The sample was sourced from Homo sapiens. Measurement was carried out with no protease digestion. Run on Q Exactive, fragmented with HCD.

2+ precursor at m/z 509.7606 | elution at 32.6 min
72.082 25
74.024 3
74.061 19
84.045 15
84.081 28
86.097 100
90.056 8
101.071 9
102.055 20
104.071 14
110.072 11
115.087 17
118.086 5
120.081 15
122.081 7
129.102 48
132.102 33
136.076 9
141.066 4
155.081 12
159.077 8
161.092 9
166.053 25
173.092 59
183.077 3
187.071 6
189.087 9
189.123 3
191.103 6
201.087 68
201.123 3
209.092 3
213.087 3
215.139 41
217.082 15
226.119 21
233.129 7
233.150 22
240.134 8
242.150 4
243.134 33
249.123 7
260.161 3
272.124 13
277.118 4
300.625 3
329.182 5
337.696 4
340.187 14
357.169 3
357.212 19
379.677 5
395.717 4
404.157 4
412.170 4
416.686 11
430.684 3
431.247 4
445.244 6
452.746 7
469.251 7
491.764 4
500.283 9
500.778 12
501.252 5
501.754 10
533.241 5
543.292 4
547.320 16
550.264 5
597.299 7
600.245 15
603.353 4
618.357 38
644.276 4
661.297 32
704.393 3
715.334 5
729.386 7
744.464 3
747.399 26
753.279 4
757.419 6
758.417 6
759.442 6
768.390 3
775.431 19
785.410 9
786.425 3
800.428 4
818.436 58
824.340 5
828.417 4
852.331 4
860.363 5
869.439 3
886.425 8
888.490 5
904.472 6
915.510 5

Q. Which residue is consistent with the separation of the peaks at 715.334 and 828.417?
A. Spacing 113.083 -> leucine or isoleucine (L/I), residue mass 113.084.

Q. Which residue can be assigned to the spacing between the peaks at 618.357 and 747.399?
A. Observed 129.042, residue mass 129.043, matched to glutamate (E).

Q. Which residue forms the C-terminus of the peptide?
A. A, alanine.

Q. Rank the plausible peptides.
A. AEAEASRLTA
Posterior probability: 99%

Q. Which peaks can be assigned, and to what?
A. y1 at 90.056; y2 at 191.103; y5 at 547.320; y6 at 618.357; y7 at 747.399; y8 at 818.436; b2 at 201.087; b3 at 272.124; b7 at 715.334; b8 at 828.417; y7-H2O at 729.386; y8-H2O at 800.428; b2-H2O at 183.077; a2 at 173.092; p-NH3++ at 501.252; imm T at 74.061; imm E-H2O at 84.045; imm L/I at 86.097; imm E at 102.055
Probable second peptide in the scan: LEAKNTQTL, charge 2, m/z 509.28; its peaks: y1 at 132.102; y2 at 233.150; b2 at 243.134; y6 at 704.393; y7 at 775.431; b7 at 785.410; y8 at 904.472